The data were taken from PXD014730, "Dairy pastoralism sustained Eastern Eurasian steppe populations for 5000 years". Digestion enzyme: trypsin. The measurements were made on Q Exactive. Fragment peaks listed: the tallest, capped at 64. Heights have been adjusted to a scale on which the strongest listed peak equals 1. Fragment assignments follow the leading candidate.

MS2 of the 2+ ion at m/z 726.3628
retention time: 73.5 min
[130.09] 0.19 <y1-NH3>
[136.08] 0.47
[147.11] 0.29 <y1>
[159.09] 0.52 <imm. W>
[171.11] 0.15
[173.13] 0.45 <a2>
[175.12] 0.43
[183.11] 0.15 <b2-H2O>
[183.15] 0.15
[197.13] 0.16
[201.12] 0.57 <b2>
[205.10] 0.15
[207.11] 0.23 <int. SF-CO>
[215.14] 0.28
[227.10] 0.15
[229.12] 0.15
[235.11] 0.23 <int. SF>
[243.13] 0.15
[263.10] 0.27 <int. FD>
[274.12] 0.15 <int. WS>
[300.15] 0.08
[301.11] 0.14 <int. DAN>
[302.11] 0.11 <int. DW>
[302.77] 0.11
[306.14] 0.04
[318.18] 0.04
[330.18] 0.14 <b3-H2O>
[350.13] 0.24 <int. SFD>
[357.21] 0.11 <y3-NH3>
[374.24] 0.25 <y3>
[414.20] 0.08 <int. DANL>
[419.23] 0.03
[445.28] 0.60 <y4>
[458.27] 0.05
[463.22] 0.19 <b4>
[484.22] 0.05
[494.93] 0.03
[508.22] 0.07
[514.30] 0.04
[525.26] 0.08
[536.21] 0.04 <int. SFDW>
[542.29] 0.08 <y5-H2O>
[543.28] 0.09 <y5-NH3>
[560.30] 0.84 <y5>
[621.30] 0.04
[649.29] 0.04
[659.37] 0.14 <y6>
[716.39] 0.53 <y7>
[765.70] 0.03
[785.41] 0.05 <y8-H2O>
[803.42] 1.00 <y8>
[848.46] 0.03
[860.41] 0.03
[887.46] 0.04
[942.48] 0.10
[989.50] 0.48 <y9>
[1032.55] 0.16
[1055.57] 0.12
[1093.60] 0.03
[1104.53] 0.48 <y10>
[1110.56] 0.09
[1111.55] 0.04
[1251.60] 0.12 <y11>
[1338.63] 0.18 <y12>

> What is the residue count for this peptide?
It contains 13 residues.

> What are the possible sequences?
LSFDWSGVDANLK 99%

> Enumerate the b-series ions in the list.
b2 and b4.

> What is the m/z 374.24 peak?
The peak at m/z 374.24 is the ion y3, which here means the last 3 residues (NLK), charge 1+.

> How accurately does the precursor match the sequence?
We calculate m/z 726.3619, so the error is +1.2 ppm.

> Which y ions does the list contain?
y1, y3, y4, y5, y6, y7, y8, y9, y10, y11 and y12.